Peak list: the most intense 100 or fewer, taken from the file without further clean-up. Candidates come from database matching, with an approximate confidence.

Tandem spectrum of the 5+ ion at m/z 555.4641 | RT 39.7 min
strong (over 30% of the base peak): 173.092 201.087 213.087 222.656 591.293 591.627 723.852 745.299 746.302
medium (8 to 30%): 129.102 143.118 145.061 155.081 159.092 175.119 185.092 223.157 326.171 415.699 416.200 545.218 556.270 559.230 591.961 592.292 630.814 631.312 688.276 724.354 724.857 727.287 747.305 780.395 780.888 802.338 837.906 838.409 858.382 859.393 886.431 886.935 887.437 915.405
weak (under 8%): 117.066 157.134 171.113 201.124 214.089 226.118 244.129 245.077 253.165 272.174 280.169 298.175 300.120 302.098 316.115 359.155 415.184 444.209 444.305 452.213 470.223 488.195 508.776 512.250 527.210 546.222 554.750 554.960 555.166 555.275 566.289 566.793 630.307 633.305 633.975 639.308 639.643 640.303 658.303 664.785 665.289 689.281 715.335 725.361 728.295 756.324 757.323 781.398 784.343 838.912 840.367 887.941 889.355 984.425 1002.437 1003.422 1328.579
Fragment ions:
* 175.119 = y1
* 444.305 = y3
* 222.656 = y3²⁺
* 280.169 = y4²⁺
* 508.776 = y8²⁺
* 566.289 = y9²⁺
* 630.814 = y10²⁺
* 723.852 = y11²⁺
* 780.395 = y12²⁺
* 837.906 = y13²⁺
* 886.431 = y14²⁺
* 591.293 = y14³⁺
* 639.308 = y16³⁺
* 201.087 = b2
* 316.115 = b3
* 444.209 = b4
* 559.230 = b5
* 688.276 = b6
* 745.299 = b7
* 858.382 = b8
* 915.405 = b9
* 1002.437 = b10
* 715.335 = y11-NH3²⁺
* 727.287 = b7-H2O
* 840.367 = b8-H2O
* 984.425 = b10-H2O
* 173.092 = a2
* 117.066 = GS-CO internal
* 143.118 = GI-CO internal
* 145.061 = GS internal
* 171.113 = GI internal
* 185.092 = SP internal
* 213.087 = PD internal
* 244.129 = DK internal
* 245.077 = ED internal
* 300.120 = SPD internal
* 302.098 = DEG internal
* 326.171 = PDI internal
* 359.155 = DKD internal
* 415.184 = DEGI internal
* 488.195 = EDKD internal
* 512.250 = PDIW internal
* 756.324 = PDIWED internal
* 159.092 = Imm-W
* 214.089 = PD internal+i
* 223.157 = y3²⁺+i
* 566.793 = y9²⁺+i
* 591.627 = y14³⁺+i
* 591.961 = y14³⁺+2i
* 592.292 = y14³⁺+3i
* 631.312 = y10²⁺+i
* 639.643 = y16³⁺+i
* 689.281 = b6+i
* 724.354 = y11²⁺+i
* 724.857 = y11²⁺+2i
* 725.361 = y11²⁺+3i
* 728.295 = b7-H2O+i
* 746.302 = b7+i
* 747.305 = b7+2i
* 757.323 = PDIWED internal+i
* 838.409 = y13²⁺+i
* 838.912 = y13²⁺+2i
* 859.393 = b8+i
* 886.935 = y14²⁺+i
* 887.437 = y14²⁺+2i
* 887.941 = y14²⁺+3i
Ranked matches:
1. AEDKDEGIGSPDIWEDEKAEDLRR [high]
Mods: none
Molecular formula: C116H181N33O46
Precursor error: +0.1 ppm
Bonds covered: 18 of 23
Protein match: Transcription factor AP-4 (TFAP4, Q01664)
Species: Homo sapiens
Measured neutral mass: 2772.284 Da
Stretches of unproven order: A1-E2, E17-E20, L22-R23

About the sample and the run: Sample organism: Homo sapiens. Cleaved with trypsin. Frag. method: HCD.